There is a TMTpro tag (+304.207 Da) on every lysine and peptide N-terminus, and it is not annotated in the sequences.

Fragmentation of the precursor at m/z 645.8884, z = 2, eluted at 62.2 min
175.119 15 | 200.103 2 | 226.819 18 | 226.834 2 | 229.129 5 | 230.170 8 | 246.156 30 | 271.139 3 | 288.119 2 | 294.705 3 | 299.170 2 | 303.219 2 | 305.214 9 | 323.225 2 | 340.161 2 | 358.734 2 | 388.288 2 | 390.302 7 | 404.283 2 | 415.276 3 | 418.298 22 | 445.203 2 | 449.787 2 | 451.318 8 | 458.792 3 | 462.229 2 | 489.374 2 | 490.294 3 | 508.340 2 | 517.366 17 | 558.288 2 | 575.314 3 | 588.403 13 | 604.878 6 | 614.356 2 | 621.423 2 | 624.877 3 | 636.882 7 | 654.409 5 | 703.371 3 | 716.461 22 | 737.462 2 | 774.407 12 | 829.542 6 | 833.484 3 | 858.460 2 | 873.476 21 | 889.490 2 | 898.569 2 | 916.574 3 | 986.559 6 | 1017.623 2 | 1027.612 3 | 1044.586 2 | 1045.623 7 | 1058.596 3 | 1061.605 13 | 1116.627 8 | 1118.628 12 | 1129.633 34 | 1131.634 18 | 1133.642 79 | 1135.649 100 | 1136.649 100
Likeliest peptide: LVAQLSEAR, 99%
Modifications: only the fixed ones
Precursor error: -0.4 ppm
Intensity explained: 32%
Backbone bonds with an ion: 8 of 8
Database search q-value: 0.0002
Neutral mass: 1289.762 Da
Residues whose order the peaks leave open: none
Peak identities:
175.119 → y1
246.156 → y2
462.229 → y4
575.314 → y5
703.371 → y6
774.407 → y7
873.476 → y8
418.298 → b1
517.366 → b2
588.403 → b3
716.461 → b4
829.542 → b5
916.574 → b6
1045.623 → b7
229.129 → y2-17
445.203 → y4-17
558.288 → y5-17
898.569 → b6-18
1027.612 → b7-18
390.302 → a1
489.374 → a2
1017.623 → a7
636.882 → prec-18^2
288.119 → internal SEA
299.170 → internal VAQ
305.214 → whole tag

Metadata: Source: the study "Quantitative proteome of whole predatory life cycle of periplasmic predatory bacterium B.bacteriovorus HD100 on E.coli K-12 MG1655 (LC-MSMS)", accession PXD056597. The material is from Bdellovibrio bacteriovorus HD100. Experimental condition: strain: HD100 and K-12 MG1655; material: cell pellet; genotype: wild type; medium: Ca/HEPES buffer. Proteins were digested with trypsin. Note that the instrument was Orbitrap Fusion Lumos.